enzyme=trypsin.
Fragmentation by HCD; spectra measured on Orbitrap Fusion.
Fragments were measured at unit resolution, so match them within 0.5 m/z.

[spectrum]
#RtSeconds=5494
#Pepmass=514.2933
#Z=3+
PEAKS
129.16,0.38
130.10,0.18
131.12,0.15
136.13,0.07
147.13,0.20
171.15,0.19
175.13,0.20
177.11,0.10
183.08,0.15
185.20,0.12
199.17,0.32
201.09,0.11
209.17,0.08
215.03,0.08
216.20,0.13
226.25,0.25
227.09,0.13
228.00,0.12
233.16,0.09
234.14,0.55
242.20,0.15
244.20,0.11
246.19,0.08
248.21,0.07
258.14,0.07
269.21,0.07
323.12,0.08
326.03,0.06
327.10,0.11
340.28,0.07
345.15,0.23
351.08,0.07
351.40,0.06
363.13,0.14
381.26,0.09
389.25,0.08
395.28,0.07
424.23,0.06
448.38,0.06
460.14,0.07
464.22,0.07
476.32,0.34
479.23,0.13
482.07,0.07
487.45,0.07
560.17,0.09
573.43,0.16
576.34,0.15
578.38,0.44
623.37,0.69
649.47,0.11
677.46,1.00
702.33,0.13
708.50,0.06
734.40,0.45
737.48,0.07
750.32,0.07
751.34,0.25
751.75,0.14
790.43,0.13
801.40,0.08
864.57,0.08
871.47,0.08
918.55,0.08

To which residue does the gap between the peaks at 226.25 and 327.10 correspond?
Gap 100.85: threonine (T), residue mass 101.05.

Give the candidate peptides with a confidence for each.
KPTPPGVLQFLESK
Match probability: 0.99

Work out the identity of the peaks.
y1-18 = 129.16, y1 = 147.13, b2-17 = 209.17, y2-18 = 216.20, b2 = 226.25, y2 = 234.14, b3 = 327.10, y3 = 363.13, y4 = 476.32, b6 = 578.38, y5 = 623.37, y12-18^2 or a7 = 649.47, b7 = 677.46, y6-17 = 734.40, y6 = 751.34, b8 = 790.43, y7 = 864.57, b9 = 918.55

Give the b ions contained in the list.
b2, b3, b6, b7, b8 and b9.

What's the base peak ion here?
m/z 677.46 is labelled b7, which refers to the first 7 residues (KPTPPGV), charge 1+.